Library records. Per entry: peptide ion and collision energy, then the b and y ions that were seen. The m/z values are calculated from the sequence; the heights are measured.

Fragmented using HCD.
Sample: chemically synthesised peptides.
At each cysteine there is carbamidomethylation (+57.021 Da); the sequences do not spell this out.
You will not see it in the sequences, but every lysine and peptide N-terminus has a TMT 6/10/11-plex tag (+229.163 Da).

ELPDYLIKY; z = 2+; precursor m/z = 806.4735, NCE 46
359.213 100 b1
472.297 30 b2
539.339 18 y2
569.350 2 b3
652.423 8 y3
684.377 39 b4
765.507 4 y4
847.440 11 b5
928.570 3 y5
960.524 4 b6
1140.650 2 y7

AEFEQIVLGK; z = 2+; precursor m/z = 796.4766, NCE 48
301.207 69 b1
376.276 21 y1
430.250 100 b2
433.297 48 y2
546.381 29 y3
577.318 36 b3
645.450 15 y4
706.361 61 b4
758.534 5 y5
834.419 66 b5
886.592 1 y6
947.504 15 b6
1046.572 5 b7

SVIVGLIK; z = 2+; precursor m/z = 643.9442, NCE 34
376.276 100 y1
416.271 60 b2
489.360 20 y2
529.355 40 b3
602.444 15 y3
628.423 40 b4
659.465 50 y4
758.534 55 y5
798.529 15 b6
871.618 65 y6
911.613 15 b7

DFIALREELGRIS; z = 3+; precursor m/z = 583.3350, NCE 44
106.050 11 y1
219.134 11 y2
345.197 57 b1
432.257 21 y4
473.290 19 b6^2+
480.267 3 y8^2+
492.266 100 b2
536.809 3 y9^2+
537.811 12 b7^2+
545.341 35 y5
572.328 11 y10^2+
602.332 82 b8^2+
605.350 83 b3
628.870 8 y11^2+
658.874 33 b9^2+
674.383 29 y6
676.387 85 b4
687.385 48 b10^2+
702.404 58 y12^2+
789.471 17 b5
803.426 38 y7
1143.648 5 y10

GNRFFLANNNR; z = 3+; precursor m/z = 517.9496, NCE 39
175.119 100 y1
279.172 81 b3^2+
287.192 19 b1
289.162 15 y2
352.706 19 b4^2+
401.235 19 b2
403.205 19 y3
426.240 41 b5^2+
482.782 48 b6^2+
517.248 44 y4
575.322 63 b8^2+
588.285 100 y5
632.343 33 b9^2+
689.365 30 b10^2+
701.369 52 y6
848.437 26 y7
995.506 19 y8

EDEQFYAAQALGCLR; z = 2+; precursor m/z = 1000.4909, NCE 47
175.119 62 y1
288.203 13 y2
359.213 45 b1
448.234 4 y3
474.240 100 b2
505.255 10 y4
603.282 39 b3
618.339 5 y5
689.376 5 y6
731.341 58 b4
817.435 2 y7
878.409 35 b5
888.472 4 y8
959.509 4 y9
1041.473 12 b6
1112.510 7 b7
1122.572 2 y10
1183.547 2 b8
1269.641 1 y11
1526.742 1 y13

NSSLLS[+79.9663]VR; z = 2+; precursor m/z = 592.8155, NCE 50
175.119 98 y1
274.187 24 y2
344.213 30 b1
431.245 39 b2
518.277 100 b3
631.361 41 b4
744.445 9 b5

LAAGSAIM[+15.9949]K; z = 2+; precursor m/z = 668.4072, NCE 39
343.254 100 b1
376.276 53 y1
414.291 80 b2
485.328 46 b3
523.311 10 y2
542.350 21 b4
629.382 42 b5
700.419 59 b6
707.432 4 y4
794.464 3 y5
813.503 40 b7
851.486 6 y6
922.523 5 y7
960.539 4 b8
993.560 9 y8